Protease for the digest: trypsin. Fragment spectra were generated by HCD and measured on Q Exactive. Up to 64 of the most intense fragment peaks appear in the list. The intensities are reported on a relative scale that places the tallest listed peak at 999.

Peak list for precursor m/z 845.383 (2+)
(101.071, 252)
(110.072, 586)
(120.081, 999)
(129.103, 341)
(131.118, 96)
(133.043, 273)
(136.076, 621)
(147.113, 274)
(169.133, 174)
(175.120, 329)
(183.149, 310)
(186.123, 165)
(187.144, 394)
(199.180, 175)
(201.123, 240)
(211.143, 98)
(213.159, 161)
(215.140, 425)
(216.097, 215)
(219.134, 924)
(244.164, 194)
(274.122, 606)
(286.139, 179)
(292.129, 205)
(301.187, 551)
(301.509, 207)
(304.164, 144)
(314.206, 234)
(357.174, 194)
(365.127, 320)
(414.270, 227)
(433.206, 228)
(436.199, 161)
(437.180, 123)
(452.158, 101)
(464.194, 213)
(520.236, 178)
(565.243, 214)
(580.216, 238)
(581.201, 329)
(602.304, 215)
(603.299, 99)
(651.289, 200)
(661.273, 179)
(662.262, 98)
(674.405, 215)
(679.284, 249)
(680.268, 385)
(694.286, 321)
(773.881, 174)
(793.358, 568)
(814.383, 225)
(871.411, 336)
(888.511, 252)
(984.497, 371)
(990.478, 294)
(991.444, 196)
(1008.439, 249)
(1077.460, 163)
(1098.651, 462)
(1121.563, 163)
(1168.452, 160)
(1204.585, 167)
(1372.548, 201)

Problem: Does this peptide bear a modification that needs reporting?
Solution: Modified: yes (carbamidomethylation on C2 and carbamidomethylation on C9).

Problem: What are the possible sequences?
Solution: IC[+57.0215]YQEVSQC[+57.0215]FGVLS
How sure: 0.99

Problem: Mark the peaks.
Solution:
imm Q	101.07
imm F	120.08
imm C(cam)	133.04
imm Y	136.08
y2-18	201.12
y2	219.13
b2	274.12
int. FGV	304.16
int. QEV	357.17
int. C[+57.0215]FG	365.13
b3	437.18
int. C[+57.0215]YQ	452.16
int. C[+57.0215]FGV	464.19
int. YQEV	520.24
b4	565.24
int. C[+57.0215]YQE	581.20
b5	694.29
b6	793.36
b8	1008.44
b11	1372.55

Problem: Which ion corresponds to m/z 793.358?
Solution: m/z 793.358 is identified as b6, representing the first 6 residues (ICYQEV), charge 1+.

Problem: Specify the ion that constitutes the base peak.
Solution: At m/z 120.081: imm F, corresponding to the immonium ion of phenylalanine.